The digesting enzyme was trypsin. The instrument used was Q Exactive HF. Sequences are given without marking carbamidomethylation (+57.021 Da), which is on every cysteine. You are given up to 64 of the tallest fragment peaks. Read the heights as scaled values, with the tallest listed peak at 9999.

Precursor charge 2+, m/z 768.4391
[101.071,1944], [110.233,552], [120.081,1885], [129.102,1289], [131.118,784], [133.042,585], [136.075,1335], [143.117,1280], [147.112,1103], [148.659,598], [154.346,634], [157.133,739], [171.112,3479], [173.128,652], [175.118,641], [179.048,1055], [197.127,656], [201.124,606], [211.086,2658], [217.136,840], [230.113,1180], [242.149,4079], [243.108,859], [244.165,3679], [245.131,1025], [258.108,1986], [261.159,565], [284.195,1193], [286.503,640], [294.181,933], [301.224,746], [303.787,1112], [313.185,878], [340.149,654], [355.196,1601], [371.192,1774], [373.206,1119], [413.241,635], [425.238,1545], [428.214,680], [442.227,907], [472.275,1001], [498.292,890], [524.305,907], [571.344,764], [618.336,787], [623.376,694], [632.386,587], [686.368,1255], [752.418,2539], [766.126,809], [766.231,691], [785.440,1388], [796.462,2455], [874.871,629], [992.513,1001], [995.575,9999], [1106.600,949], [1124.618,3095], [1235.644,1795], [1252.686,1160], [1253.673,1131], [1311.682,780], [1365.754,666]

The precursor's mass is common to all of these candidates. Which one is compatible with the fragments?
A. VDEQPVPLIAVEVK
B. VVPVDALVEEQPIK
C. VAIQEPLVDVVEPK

C - VAIQEPLVDVVEPK.

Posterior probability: 0.99
Ions assigned:
147.112 y1
244.165 y2
373.206 y3
472.275 y4
571.344 y5
686.368 y6
785.440 y7
995.575 y9
498.292 y9^2+
1124.618 y10
1252.686 y11
1365.754 y12
171.112 b2
284.195 b3
129.102 y1-H2O
355.196 y3-H2O
1106.600 y10-H2O
1235.644 y11-NH3
143.117 a2
230.113 internal-QE-CO
242.149 internal-IQ
258.108 internal-QE
313.185 internal-AIQ
371.192 internal-IQE
413.241 internal-VDVV
425.238 internal-PLVD
442.227 internal-AIQE
524.305 internal-PLVDV
623.376 internal-PLVDVV
101.071 imm(Q)